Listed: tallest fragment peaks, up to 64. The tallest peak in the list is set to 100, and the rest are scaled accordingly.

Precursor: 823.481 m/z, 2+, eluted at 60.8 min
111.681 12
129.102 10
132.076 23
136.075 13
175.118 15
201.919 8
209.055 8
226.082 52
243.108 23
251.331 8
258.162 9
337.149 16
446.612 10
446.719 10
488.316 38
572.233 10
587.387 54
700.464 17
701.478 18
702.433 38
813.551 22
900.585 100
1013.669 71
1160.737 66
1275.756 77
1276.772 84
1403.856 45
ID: NQKDFLSLIVSILR
Chance of being right: 99%
Next best: none
PTMs: none
Bonds covered: 10 of 13
Protein's organism: Homo sapiens
Precursor neutral mass: 1644.947 Da
What each peak is:
- y1, 175.118
- b2-NH3, 226.082
- b2, 243.108
- y4, 488.316
- y5, 587.387
- y6, 700.464
- y12++, 702.433
- y7, 813.551
- y8, 900.585
- y9, 1013.669
- y10, 1160.737
- y11, 1275.756
- y12, 1403.856

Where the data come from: Organism: Homo sapiens. Peptide fragmentation: HCD.